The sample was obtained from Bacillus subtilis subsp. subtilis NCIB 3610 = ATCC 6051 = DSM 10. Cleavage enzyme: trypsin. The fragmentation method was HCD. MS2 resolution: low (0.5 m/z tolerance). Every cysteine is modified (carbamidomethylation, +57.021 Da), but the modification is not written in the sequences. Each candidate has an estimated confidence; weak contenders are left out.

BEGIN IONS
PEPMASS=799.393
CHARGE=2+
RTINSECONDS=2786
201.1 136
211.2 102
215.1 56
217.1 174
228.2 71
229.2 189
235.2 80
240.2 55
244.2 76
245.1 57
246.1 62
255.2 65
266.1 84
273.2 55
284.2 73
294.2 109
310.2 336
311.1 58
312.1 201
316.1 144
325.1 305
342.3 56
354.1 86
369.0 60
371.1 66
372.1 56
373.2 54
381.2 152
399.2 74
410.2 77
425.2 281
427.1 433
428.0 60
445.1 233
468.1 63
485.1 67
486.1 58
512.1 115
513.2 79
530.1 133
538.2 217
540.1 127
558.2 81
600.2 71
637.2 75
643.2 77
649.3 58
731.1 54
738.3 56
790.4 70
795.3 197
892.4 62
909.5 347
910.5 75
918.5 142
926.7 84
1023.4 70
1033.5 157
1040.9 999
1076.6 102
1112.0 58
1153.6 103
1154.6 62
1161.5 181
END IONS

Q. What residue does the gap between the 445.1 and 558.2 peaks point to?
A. Measured gap 113.1 versus residue mass 113.1: a match to leucine or isoleucine (L/I).

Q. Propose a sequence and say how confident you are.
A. ESLDIMNGTVIDYK
Match probability: 99%
Not ruled out: none found

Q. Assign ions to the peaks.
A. 427.1 is b4-H2O, 909.5 is y8, 310.2 is y2, 425.2 is y3, 445.1 is b4, 538.2 is y4, 312.1 is b3-H2O, 795.3 is y7, 217.1 is b2, 1153.6 is y10, 558.2 is b5, 637.2 is y5, 910.5 is y8 13C, 790.4 is p-H2O++, 1023.4 is y9-NH3, 892.4 is y8-NH3, 1154.6 is y10 13C, 428.0 is b4-H2O 13C, 738.3 is y6

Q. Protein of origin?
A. Uncharacterized protein SufA (sufA, O32113), residues 70 to 83.

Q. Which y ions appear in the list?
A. y2, y3, y4, y5, y6, y7, y8 and y10.

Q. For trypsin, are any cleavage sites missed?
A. None.

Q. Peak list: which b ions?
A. b2, b4 and b5.